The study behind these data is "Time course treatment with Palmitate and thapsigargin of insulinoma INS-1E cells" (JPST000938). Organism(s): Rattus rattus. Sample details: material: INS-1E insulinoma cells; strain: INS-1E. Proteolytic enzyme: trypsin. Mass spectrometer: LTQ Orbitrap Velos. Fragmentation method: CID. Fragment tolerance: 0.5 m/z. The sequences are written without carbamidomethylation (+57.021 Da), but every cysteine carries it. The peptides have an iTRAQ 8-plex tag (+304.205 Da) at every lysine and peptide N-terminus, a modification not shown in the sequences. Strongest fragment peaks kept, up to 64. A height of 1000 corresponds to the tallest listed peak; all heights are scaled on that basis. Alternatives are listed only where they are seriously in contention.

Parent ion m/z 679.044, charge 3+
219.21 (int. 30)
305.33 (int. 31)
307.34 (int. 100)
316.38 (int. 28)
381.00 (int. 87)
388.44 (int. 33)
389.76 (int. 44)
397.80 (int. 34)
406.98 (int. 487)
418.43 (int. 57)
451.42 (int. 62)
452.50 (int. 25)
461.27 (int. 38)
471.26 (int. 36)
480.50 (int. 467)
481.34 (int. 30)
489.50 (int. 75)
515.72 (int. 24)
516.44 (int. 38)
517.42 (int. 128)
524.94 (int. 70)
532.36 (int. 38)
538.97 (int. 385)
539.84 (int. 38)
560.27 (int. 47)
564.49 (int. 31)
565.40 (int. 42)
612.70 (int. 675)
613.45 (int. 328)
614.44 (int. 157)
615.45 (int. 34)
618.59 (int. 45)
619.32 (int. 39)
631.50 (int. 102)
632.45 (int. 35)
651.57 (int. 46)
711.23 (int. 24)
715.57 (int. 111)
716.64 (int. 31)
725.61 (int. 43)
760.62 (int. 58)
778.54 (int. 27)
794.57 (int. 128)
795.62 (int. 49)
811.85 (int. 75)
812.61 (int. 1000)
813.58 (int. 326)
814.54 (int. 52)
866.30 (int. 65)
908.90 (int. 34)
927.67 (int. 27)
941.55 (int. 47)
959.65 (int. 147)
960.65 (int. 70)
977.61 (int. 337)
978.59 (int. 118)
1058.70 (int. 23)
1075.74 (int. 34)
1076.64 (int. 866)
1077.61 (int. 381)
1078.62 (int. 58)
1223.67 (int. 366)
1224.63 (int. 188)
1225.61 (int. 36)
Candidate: LVTDEDVFPTKY 0.99
Formula: C80[13C]14H147N19[15N]2O28
Theoretical neutral mass: 2034.1135 Da
Backbone bonds with an ion: 9 of 11
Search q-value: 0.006
Source protein: MOB kinase activator 2 (Mob2, A0ABK0LBN8)
Peptide ends: one end was not made by the enzyme
Fragment ions: 406.98 = y4^2, 418.43 = b1, 480.50 = b6-18^2 or y5^2, 517.42 = b2, 538.97 = b7^2, 612.70 = b8^2, 614.44 = y2, 615.45 = y2 13C, 618.59 = b3, 715.57 = y3, 716.64 = y3 13C, 794.57 = y4-18, 812.61 = y4, 813.58 = y4 13C, 927.67 = b11^2, 941.55 = y5-18, 959.65 = y5, 960.65 = y5 13C, 977.61 = b6, 978.59 = b6 13C, 1058.70 = y6, 1076.64 = b7, 1077.61 = b7 13C, 1223.67 = b8, 1224.63 = b8 13C